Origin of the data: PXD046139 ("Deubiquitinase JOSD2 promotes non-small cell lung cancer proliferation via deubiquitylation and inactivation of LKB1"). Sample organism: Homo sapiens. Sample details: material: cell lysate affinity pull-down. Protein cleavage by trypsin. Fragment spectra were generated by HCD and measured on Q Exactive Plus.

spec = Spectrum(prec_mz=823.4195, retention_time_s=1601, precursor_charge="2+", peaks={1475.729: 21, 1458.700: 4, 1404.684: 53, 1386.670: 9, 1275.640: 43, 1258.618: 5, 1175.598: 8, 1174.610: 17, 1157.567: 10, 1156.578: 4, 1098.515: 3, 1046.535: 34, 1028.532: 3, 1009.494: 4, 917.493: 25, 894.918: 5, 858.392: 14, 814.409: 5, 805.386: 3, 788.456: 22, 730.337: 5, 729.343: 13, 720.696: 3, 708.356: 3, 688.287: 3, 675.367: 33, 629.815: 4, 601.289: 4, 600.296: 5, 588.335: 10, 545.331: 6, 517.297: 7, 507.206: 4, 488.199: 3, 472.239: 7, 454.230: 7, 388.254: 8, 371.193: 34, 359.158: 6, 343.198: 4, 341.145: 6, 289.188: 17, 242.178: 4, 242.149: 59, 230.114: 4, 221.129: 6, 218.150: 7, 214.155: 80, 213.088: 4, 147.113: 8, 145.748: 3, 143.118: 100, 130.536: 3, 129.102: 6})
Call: (cam)-LAETQEEISAEVAAK (0.75); another sequence or form (0.25)
Neutral mass: 1644.824 Da
Annotation:
129.102 y1-H2O
143.118 a1
147.113 y1
214.155 a2
218.150 y2
230.114 int(TQ)
242.149 b2
289.188 y3
341.145 int(ETQ-H2O)
343.198 a3
359.158 int(ETQ)
371.193 b3
388.254 y4
454.230 b4-H2O
472.239 b4
488.199 int(ETQE)
517.297 y5
588.335 y6
600.296 b5
629.815 y12-NH3(2+)
675.367 y7
729.343 b6
788.456 y8
814.409 precursor-H2O(2+)
858.392 b7
917.493 y9
1028.532 y10-H2O
1046.535 y10
1156.578 y11-H2O
1157.567 y11-NH3
1174.610 y11
1258.618 y12-NH3
1275.640 y12
1386.670 y13-H2O
1404.684 y13
1458.700 y14-NH3
1475.729 y14